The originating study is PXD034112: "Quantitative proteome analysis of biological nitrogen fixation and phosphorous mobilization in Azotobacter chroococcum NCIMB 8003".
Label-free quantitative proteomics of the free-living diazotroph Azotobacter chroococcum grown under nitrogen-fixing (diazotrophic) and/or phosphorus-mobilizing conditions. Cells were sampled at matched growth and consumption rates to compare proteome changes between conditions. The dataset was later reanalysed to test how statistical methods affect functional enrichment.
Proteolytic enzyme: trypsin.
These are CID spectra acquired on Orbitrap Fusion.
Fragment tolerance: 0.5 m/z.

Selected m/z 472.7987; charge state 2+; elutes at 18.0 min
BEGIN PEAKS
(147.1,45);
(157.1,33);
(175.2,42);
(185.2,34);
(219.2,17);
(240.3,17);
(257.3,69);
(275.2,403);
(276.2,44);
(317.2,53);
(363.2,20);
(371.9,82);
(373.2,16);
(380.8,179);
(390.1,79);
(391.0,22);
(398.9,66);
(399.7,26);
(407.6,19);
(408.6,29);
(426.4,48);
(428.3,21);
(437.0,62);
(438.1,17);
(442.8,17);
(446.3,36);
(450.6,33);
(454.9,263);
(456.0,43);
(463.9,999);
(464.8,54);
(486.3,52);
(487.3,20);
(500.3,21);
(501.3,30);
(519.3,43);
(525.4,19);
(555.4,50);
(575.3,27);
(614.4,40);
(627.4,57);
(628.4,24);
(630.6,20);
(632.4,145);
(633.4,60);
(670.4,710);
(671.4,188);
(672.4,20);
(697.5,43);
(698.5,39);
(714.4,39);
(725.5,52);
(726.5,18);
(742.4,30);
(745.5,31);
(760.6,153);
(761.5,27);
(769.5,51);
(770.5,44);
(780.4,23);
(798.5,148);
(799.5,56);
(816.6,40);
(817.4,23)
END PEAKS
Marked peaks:
- 147.1: y1+ +K
- 275.2: y2+ +K
- 519.3: y4+ +ED
- 632.4: y5+ +L
- 760.6: y6+ +K
- 380.8: y6++
- 185.2: b2+ +AI
- 426.4: b4+ +KL
- 555.4: b5+ +E
- 670.4: b6+ +D
- 798.5: b7+ +K
- 257.3: y2-H2O+
- 501.3: y4-H2O+
- 614.4: y5-H2O+
- 742.4: y6-H2O+
- 371.9: y6-H2O++
- 780.4: b7-H2O+
- 463.9: precursor-H2O++
- 633.4: y5+ isotope
- 671.4: b6+ isotope
- 761.5: y6+ isotope
- 799.5: b7+ isotope
Peptide call: AIKLEDKK
Confidence in the match: 0.99
Competing matches: none
Chemical formula: C42H77N11O13; Calculated mass: 943.5702 Da; Intensity explained: 68%; Bond coverage: 6 of 7; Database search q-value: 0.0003; Observed mass: 943.583 Da; Residues whose order the peaks leave open: A1-I2